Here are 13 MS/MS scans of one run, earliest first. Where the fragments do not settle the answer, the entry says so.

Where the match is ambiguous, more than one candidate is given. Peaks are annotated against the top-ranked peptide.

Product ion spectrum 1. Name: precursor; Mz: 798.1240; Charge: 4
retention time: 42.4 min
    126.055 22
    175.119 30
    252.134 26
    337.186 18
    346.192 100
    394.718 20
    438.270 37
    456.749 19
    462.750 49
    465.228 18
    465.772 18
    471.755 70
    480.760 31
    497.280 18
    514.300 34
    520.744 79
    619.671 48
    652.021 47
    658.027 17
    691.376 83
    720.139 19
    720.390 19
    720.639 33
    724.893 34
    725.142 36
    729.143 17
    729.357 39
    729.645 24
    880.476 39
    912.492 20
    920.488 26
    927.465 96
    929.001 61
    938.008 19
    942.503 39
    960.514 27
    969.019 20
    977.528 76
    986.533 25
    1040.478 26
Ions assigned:
mz,ion
175.119,y1 +R
729.357,y6
927.465,y8 +PT
438.270,b2 +[iTRAQ4plex]-HR
880.476,y14-98(2+)
929.001,y15-98(2+)
977.528,y16-98(2+)
691.376,b5-98
346.192,b5-98(2+)
394.718,b6-98(2+)
1040.478,b8-98
520.744,b8-98(2+)
Candidates, best first: {"[iTRAQ4plex]-HRPSS[Phospho]PAT[Phospho]PPPK[iTRAQ4plex]TRHS[Phospho]PTPQQSNR": 0.70, "[iTRAQ4plex]-HRPSS[Phospho]PAT[Phospho]PPPK[iTRAQ4plex]T[Phospho]RHSPTPQQSNR": 0.10}
The site of the modification is ambiguous.

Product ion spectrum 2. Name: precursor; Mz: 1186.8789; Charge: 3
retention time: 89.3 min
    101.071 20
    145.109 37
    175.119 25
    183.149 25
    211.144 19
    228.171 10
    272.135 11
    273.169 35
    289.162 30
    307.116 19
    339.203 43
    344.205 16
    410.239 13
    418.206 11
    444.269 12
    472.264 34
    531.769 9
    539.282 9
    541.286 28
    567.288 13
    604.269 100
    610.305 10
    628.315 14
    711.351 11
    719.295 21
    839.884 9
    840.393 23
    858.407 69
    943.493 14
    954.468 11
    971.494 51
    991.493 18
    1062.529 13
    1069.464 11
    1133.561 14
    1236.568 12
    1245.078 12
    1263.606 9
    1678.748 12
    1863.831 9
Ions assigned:
mz,ion
175.119,y1 +R
289.162,y2 +N
418.206,y3 +E
604.269,y5 +GE
719.295,y6 +D
991.493,y7 +K[iTRAQ4plex]
1062.529,y8 +A
531.769,y8(2+)
1133.561,y9 +A
567.288,y9(2+)
839.884,y14(2+)
1863.831,y16 +GQ
1245.078,y22(2+)
273.169,b1 +[iTRAQ4plex]-Q
344.205,b2 +A
472.264,b3 +Q
1069.464,b8
272.135,y2-17
1236.568,y22-17(2+)
541.286,b4-98
628.315,b5-98
858.407,b7-98
971.494,b8-98
444.269,a3
183.149,int. IP-28
211.144,int. IP
339.203,int. PLQ
410.239,int. PLQA
539.282,int. PLQAE
101.071,immonium Q
145.109,cleaved tag
840.393,y14(2+) 13C
Candidates, best first: {"[iTRAQ4plex]-QAQS[Phospho]STEIPLQAESGQGTEEEAAK[iTRAQ4plex]DGEENR isolated at M+1": 0.60, "[iTRAQ4plex]-QAQSS[Phospho]TEIPLQAESGQGTEEEAAK[iTRAQ4plex]DGEENR isolated at M+1": 0.25, "[iTRAQ4plex]-QAQSST[Phospho]EIPLQAESGQGTEEEAAK[iTRAQ4plex]DGEENR isolated at M+1": 0.10}
The site of the modification is ambiguous.

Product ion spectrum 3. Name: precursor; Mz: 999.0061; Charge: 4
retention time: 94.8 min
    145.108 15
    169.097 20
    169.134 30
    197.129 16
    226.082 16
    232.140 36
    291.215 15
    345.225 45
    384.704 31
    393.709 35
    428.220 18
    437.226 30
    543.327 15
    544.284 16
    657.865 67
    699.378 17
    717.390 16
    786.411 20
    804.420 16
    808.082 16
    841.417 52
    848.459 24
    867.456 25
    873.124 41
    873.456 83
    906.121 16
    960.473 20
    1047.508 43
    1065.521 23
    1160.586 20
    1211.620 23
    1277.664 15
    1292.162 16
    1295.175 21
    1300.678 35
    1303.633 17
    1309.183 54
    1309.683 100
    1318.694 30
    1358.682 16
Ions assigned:
mz,ion
291.215,y1 +K[iTRAQ4plex]
848.459,y7
657.865,y11(2+)
232.140,b1 +[iTRAQ4plex]-S
345.225,b2 +L
543.327,b4 +PT
717.390,b6 +SS
804.420,b7 +S
1065.521,b10 +SSS
1277.664,b12 +LV
1309.183,y26-98(2+)
699.378,b6-18
786.411,b7-18
960.473,b9-18
1047.508,b10-18
1160.586,b11-18
169.097,int. PA
169.134,int. VP-28
197.129,int. VP
145.108,cleaved tag
1309.683,y26-98(2+) 13C
Candidates, best first: {"[iTRAQ4plex]-SLPTSSSSSSLVPVSGSGPGPSPARSS[Phospho]PVNRPSSATNK[iTRAQ4plex] isolated at M+1": 0.35, "[iTRAQ4plex]-SLPTSSSSSSLVPVSGSGPGPS[Phospho]PARSSPVNRPSSATNK[iTRAQ4plex] isolated at M+1": 0.30, "[iTRAQ4plex]-SLPTSSSSSSLVPVS[Phospho]GSGPGPSPARSSPVNRPSSATNK[iTRAQ4plex] isolated at M+1": 0.10, "[iTRAQ4plex]-SLPTSSSSSSLVPVSGS[Phospho]GPGPSPARSSPVNRPSSATNK[iTRAQ4plex] isolated at M+1": 0.10}
The site of the modification is ambiguous.

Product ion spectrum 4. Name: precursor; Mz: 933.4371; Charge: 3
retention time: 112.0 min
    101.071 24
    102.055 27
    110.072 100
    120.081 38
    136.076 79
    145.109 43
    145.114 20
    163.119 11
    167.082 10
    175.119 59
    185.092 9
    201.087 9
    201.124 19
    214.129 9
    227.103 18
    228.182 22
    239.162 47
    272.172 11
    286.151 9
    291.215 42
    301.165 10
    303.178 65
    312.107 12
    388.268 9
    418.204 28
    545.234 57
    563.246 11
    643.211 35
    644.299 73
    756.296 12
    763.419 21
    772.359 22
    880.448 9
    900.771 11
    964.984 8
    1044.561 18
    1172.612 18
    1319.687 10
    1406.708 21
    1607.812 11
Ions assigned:
mz,ion
303.178,y2 +RQ
418.204,y3 +D
644.299,y5 +PE
772.359,y6 +Q
1044.561,y7 +K[iTRAQ4plex]
1172.612,y8 +Q
1319.687,y9 +F
1406.708,y10 +S
312.107,b1 +[iTRAQ4plex]-S[Phospho]
643.211,b4 +SED
756.296,b5 +L
286.151,y2-17
301.165,b2-98
545.234,b4-98
201.124,int. LS
227.103,int. PE
101.071,immonium Q
102.055,immonium E
120.081,immonium F
136.076,immonium Y
145.109,cleaved tag
Candidates, best first: {"[iTRAQ4plex]-S[Phospho]SEDLSNYASISFQK[iTRAQ4plex]QPEDRQ isolated at M+1": 0.85, "[iTRAQ4plex]-SS[Phospho]EDLSNYASISFQK[iTRAQ4plex]QPEDRQ isolated at M+1": 0.10}
The site of the modification is ambiguous.

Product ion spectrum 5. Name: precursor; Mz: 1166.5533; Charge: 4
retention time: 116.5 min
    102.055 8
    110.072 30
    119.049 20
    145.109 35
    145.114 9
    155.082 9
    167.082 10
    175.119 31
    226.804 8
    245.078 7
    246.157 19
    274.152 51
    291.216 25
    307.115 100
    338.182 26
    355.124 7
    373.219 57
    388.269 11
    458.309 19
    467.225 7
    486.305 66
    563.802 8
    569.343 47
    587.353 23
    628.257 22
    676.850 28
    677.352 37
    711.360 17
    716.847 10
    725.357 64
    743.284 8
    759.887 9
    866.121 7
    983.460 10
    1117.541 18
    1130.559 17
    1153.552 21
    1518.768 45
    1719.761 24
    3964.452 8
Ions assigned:
mz,ion
175.119,y1 +R
338.182,y2 +Y
467.225,y3 +E
563.802,y8(2+)
676.850,y10(2+) +PE
274.152,b1 +[iTRAQ4plex]-E
373.219,b2 +V
486.305,b3 +L
587.353,b4 +T
1153.552,b20(2+)
711.360,y11-98(2+)
1518.768,y12-98
759.887,y12-98(2+)
569.343,b4-18
246.157,a1
458.309,a3
155.082,int. PG
628.257,int. PGTEQD
102.055,immonium E
145.109,cleaved tag
677.352,y10(2+) 13C
Candidates, best first: {"[iTRAQ4plex]-EVLTPTSTSDNETRDSSIIDPGTEQDLPS[Phospho]PENSSVK[iTRAQ4plex]EYR isolated at M+1": 0.90}

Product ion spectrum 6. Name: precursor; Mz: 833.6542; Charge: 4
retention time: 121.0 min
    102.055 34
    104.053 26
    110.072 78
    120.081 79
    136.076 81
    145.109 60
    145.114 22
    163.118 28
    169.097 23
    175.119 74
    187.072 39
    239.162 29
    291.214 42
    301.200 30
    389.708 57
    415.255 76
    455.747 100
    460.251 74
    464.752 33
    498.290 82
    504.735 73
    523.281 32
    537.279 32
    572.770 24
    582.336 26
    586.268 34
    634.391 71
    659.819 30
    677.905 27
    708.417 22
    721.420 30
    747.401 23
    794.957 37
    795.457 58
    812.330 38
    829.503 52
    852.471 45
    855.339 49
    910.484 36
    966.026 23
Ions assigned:
mz,ion
175.119,y1 +R
460.251,y4 +PST
829.503,y6 +PK[iTRAQ4plex]
415.255,y6(2+)
504.735,b7(2+)
586.268,b8(2+) +Y
634.391,y9-98(2+)
677.905,y10-98(2+)
721.420,y11-98(2+)
794.957,y12-98(2+)
852.471,y13-98(2+)
966.026,y15-98(2+)
498.290,b3-98
795.457,b6-98
910.484,b7-98
455.747,b7-98(2+)
537.279,b8-98(2+)
659.819,b10-98(2+)
104.053,immonium M
120.081,immonium F
136.076,immonium Y
145.109,cleaved tag
Candidates, best first: {"[iTRAQ4plex]-QRS[Phospho]PLSDYMNLDFSSPK[iTRAQ4plex]S[Phospho]PK[iTRAQ4plex]PSTR isolated at M+1": 0.95}

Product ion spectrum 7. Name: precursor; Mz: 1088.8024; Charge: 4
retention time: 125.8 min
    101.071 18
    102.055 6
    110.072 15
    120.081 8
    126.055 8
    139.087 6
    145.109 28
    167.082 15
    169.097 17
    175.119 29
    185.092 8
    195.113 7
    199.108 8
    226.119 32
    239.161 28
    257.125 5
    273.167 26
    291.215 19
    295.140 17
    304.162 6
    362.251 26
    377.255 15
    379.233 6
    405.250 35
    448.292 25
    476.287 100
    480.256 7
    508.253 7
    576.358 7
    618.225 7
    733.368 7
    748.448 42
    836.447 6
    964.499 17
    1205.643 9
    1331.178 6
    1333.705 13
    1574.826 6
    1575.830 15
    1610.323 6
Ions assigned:
mz,ion
175.119,y1 +R
304.162,y2 +E
576.358,y3 +K[iTRAQ4plex]
836.447,y5 +ME
964.499,y6 +Q
1205.643,y8 +QL
1333.705,y9 +Q
273.167,b1 +[iTRAQ4plex]-Q
748.448,b6
379.233,int. PPLA
405.250,int. PPPL
476.287,int. PPPLA
618.225,int. PQS[Phospho]PQ
101.071,immonium Q
102.055,immonium E
145.109,cleaved tag
Candidates, best first: {"[iTRAQ4plex]-QPPPLAPQS[Phospho]PQGGVLGGGSSNQQQQIQLQQLQMEK[iTRAQ4plex]ER isolated at M+2": 0.35, "[iTRAQ4plex]-QPPPLAPQS[Phospho]PQGGVLGGGSSN[Deamidated]QQQQIQLQQLQMEK[iTRAQ4plex]ER isolated at M+1": 0.10, "[iTRAQ4plex]-QPPPLAPQS[Phospho]PQGGVLGGGSSNQQQQIQ[Deamidated]LQQLQMEK[iTRAQ4plex]ER isolated at M+1": 0.05, "[iTRAQ4plex]-QPPPLAPQSPQGGVLGGGSS[Phospho]NQQQQIQLQQLQMEK[iTRAQ4plex]ER isolated at M+2": 0.05}

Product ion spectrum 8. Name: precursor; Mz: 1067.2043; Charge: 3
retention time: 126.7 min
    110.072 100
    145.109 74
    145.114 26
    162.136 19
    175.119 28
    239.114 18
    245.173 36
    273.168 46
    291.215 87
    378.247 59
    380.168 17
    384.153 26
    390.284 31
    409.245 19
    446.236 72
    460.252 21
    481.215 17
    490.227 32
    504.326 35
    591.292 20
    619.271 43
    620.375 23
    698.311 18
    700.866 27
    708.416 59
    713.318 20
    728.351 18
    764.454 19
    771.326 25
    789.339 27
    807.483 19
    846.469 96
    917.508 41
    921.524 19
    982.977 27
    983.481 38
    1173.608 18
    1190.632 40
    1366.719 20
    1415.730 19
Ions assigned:
mz,ion
291.215,y1 +K[iTRAQ4plex]
378.247,y2 +S
620.375,y4 +LE
846.469,y6 +PE
917.508,y7 +A
490.227,b3 +[iTRAQ4plex]-SEE
619.271,b4 +E
789.339,b6-98
380.168,int. HQN
481.215,int. THQN
110.072,immonium H
145.109,cleaved tag
Candidates, best first: {"[iTRAQ4plex]-SEEETS[Phospho]PLVTHQNPAGPVAIAPELESK[iTRAQ4plex] isolated at M+1": 0.65, "[iTRAQ4plex]-SEEET[Phospho]SPLVTHQNPAGPVAIAPELESK[iTRAQ4plex] isolated at M+1": 0.20}
The site of the modification is ambiguous.

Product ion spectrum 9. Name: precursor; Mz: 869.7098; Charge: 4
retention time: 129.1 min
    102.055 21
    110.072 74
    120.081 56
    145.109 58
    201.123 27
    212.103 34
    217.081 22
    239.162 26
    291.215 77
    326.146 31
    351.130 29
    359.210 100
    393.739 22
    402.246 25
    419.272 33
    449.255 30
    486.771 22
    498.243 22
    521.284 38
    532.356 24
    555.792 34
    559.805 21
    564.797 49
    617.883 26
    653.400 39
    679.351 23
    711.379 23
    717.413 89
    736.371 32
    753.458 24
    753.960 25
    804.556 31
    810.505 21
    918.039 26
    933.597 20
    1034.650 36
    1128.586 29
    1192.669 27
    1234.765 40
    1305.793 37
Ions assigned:
mz,ion
291.215,y1 +K[iTRAQ4plex]
419.272,y2 +Q
532.356,y3 +I
804.556,y4 +K[iTRAQ4plex]
933.597,y5 +E
1034.650,y6 +T
1234.765,y8 +SL
617.883,y8(2+)
1305.793,y9 +A
653.400,y9(2+)
753.458,y11(2+) +SL
918.039,y14(2+) +SEL
402.246,y2-17
717.413,b5-98
359.210,b5-98(2+)
498.243,b7-18(2+)
486.771,b8-98(2+)
679.351,b12-98(2+)
736.371,b13-98(2+)
201.123,int. LS
212.103,int. PN
217.081,int. SE
326.146,int. PNN
102.055,immonium E
145.109,cleaved tag
753.960,y11(2+) 13C
Candidates, best first: {"[iTRAQ4plex]-SSK[iTRAQ4plex]GS[Phospho]PTGSSPNNASELSLASLTEK[iTRAQ4plex]IQK[iTRAQ4plex] isolated at M+1": 0.65, "[iTRAQ4plex]-S[Phospho]SK[iTRAQ4plex]GSPTGSSPNNASELSLASLTEK[iTRAQ4plex]IQK[iTRAQ4plex] isolated at M+1": 0.20, "[iTRAQ4plex]-SS[Phospho]K[iTRAQ4plex]GSPTGSSPNNASELSLASLTEK[iTRAQ4plex]IQK[iTRAQ4plex] isolated at M+1": 0.15}
The site of the modification is ambiguous.

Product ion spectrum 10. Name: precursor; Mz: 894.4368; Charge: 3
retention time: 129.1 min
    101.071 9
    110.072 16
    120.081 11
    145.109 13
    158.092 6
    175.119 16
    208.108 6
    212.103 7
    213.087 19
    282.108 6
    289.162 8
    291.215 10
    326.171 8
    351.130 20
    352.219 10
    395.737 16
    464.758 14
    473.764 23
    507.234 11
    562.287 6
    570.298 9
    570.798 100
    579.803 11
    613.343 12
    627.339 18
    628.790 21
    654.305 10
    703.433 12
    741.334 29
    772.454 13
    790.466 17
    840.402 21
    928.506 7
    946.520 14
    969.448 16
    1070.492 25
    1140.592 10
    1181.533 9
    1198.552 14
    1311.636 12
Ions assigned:
mz,ion
175.119,y1 +R
289.162,y3 +GG
507.234,y5 +SM
654.305,y6 +F
741.334,y7 +S
840.402,y8 +V
969.448,y9 +E
1070.492,y10 +T
1198.552,y11 +Q
1311.636,y12 +L
703.433,b4
352.219,b4(2+)
790.466,b5 +S
395.737,b5(2+)
628.790,b9(2+)
158.092,y1-17
1181.533,y11-17
772.454,b5-18
946.520,b7-98
473.764,b7-98(2+)
579.803,b9-98(2+)
213.087,int. PD
326.171,int. PDI
101.071,immonium Q
120.081,immonium F
145.109,cleaved tag
Candidates, best first: {"[iTRAQ4plex]-K[iTRAQ4plex]ASQSSS[Phospho]PDILQTEVSFSMGGR isolated at M+1": 0.90, "[iTRAQ4plex]-K[iTRAQ4plex]ASQSS[Phospho]SPDILQTEVSFSMGGR isolated at M+1": 0.10}
The site of the modification is ambiguous.

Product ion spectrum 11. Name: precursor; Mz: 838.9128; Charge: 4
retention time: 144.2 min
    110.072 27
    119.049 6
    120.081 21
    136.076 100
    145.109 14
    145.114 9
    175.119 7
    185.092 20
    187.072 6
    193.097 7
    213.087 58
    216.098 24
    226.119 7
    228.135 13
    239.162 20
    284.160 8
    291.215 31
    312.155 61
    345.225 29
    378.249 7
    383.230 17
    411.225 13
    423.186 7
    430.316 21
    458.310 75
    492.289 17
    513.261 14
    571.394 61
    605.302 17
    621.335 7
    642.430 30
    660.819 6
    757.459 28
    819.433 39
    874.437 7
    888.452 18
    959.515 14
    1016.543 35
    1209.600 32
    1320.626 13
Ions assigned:
mz,ion
291.215,y1 +K[iTRAQ4plex]
378.249,y2 +S
492.289,y3 +N
621.335,y4 +E
819.433,y6 +PT
345.225,b2 +[iTRAQ4plex]-SL
458.310,b3 +L
571.394,b4 +L
642.430,b5 +A
757.459,b6 +D
888.452,y7-98
513.261,y8-98(2+)
1209.600,y10-98
605.302,y10-98(2+)
874.437,y15-98(2+)
430.316,a3
185.092,int. PS
187.072,int. AD
213.087,int. PD
216.098,int. TN
226.119,int. QP
228.135,int. NL
312.155,int. PDV
411.225,int. PDVV
110.072,immonium H
136.076,immonium Y
145.109,cleaved tag
Candidates, best first: {"[iTRAQ4plex]-SLLLADSNGYTNLPDVVQPSHS[Phospho]PTENSK[iTRAQ4plex] isolated at M+1": 0.99}

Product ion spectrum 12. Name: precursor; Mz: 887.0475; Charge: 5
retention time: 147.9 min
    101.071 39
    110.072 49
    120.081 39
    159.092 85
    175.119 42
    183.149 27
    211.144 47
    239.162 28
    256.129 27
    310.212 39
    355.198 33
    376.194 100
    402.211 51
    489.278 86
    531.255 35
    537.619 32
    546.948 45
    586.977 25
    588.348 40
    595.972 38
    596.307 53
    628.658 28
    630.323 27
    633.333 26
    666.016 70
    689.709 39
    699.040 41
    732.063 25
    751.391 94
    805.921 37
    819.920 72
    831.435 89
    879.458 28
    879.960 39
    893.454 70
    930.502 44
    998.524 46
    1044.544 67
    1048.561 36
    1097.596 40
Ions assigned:
mz,ion
175.119,y1 +R
376.194,y3 +SN
489.278,y4 +I
588.348,y5 +V
831.435,y7 +NE
930.502,y8 +V
1044.544,y9 +N
402.211,b3 +[iTRAQ4plex]-AAD
531.255,b4 +E
630.323,b5 +V
751.391,b12(2+)
819.920,b13(2+) +H
546.948,b13(3+)
893.454,b14(2+) +F
595.972,b14(3+)
998.524,b16(2+) +PL
666.016,b16(3+)
699.040,b17(3+) +V
1097.596,b18(2+) +V
732.063,b18(3+)
183.149,int. PL-28
211.144,int. PL
310.212,int. PLV
101.071,immonium Q
110.072,immonium H
120.081,immonium F
159.092,immonium W
596.307,b14(3+) 13C
Candidates, best first: {"[iTRAQ4plex]-AADEVAEGK[iTRAQ4plex]LNDHFPLVVWQTGSGTQTNMNVNEVISNR isolated at M+2": 0.65, "[iTRAQ4plex]-AADEVAEGK[iTRAQ4plex]LNDHFPLVVWQTGSGTQTN[Deamidated]MNVNEVISNR isolated at M+1": 0.10}
The 1 Da shift has two readings: isotope or deamidation.

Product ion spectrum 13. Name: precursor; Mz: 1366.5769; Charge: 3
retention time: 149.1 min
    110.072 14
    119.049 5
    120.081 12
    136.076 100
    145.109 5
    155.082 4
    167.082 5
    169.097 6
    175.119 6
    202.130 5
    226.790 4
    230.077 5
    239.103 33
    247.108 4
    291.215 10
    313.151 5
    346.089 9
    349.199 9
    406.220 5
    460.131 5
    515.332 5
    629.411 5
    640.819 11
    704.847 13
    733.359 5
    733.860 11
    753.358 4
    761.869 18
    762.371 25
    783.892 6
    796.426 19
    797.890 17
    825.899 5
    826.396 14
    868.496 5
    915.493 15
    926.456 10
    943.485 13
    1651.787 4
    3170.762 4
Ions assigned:
mz,ion
239.103,y2 +YG
202.130,b1 +[iTRAQ4plex]-G
349.199,b2 +F
406.220,b3 +G
796.426,b6 +SFR
943.485,b7 +F
926.456,b7-17
640.819,b11-98(2+)
704.847,b12-98(2+)
733.359,b13-98(2+)
761.869,b14-98(2+)
825.899,b16-98(2+)
915.493,a7
155.082,int. GP
230.077,int. DN
313.151,int. PSQ
346.089,int. DDD
460.131,int. DNDD
120.081,immonium F
136.076,immonium Y
145.109,cleaved tag
733.860,b13-98(2+) 13C
762.371,b14-98(2+) 13C
826.396,b16-98(2+) 13C
Candidates, best first: {"[iTRAQ4plex]-GFGSFRFPS[Phospho]GNQGGAGPSQGSGGGTGGSVYTEDNDDDLYG isolated at M+2": 0.75, "[iTRAQ4plex]-GFGSFRFPS[Phospho]GNQGGAGPSQGSGGGTGGSVYTEDN[Deamidated]DDDLYG isolated at M+1": 0.10}
The 1 Da shift has two readings: isotope or deamidation.

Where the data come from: The sample comes from Mus musculus. Experimental condition: material: primary astrocytes; extract: singly phosphorylated peptides; fraction: 2. Enzyme: trypsin. Acquired on Q Exactive.